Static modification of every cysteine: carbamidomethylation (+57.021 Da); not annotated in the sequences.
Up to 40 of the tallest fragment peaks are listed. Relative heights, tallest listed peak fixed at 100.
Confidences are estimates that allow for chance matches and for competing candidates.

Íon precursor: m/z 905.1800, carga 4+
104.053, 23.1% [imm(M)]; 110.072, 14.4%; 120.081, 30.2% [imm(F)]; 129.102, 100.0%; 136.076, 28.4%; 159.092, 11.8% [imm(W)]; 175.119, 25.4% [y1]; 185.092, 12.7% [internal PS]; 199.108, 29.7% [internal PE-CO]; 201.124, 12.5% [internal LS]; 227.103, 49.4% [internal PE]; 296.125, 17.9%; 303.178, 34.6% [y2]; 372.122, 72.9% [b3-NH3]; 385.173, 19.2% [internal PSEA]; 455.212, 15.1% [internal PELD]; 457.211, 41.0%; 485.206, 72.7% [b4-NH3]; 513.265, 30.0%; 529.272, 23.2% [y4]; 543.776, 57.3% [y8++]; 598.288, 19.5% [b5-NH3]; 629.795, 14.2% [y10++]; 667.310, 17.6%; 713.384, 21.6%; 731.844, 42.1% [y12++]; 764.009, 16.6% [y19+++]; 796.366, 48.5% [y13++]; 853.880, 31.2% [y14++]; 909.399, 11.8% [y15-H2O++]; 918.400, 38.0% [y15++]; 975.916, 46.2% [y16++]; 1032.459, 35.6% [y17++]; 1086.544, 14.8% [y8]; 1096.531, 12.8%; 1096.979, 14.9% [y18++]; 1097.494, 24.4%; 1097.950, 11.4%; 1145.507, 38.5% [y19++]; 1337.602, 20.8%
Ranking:
1. QEMLLSLKPSEAPELDEDEGFGDWSQRPEQR at M+1 [good, 85%]
2. something unlisted [speculative, 15%]
Share of listed intensity explained: 72%
Bond coverage: 13 of 30
Neutral mass: 3616.691 Da (M+1 peak)

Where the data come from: The sample was prepared from Homo sapiens. Conditions of this sample: material: peripheral blood mononuclear cells; treatment: inflammatory stimulation plus dexamethasone; extract: nuclear proteins; method: Q Exactive LC-MS/MS. Digest: trypsin. Fragmentation used: HCD.